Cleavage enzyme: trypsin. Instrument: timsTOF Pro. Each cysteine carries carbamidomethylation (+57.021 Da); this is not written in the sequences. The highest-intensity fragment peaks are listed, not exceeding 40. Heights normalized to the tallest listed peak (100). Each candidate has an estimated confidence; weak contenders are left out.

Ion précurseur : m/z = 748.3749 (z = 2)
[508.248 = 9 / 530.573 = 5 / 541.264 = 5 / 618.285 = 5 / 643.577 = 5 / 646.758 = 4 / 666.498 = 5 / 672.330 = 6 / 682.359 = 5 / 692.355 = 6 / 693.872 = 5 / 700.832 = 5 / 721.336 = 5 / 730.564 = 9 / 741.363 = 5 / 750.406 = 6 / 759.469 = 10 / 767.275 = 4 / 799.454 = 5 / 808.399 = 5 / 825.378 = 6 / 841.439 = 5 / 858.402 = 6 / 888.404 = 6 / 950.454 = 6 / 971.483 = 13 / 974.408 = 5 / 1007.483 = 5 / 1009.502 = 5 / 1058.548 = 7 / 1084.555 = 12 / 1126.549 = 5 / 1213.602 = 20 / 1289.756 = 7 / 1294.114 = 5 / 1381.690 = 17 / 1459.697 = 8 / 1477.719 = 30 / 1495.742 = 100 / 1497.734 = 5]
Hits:
1) NPAELFSEFEGKK [99%]
Modified residues: none | Formula: C68H102N16O22 | Monoisotopic mass: 1494.7355 Da | Precursor error: -0.1 ppm | Intensity explained: 45%
Marked peaks: 971.483 (y8) | 1084.555 (y9) | 1213.602 (y10) | 1381.690 (y12) | 672.330 (b6) | 888.404 (b8) | 1495.742 (prec)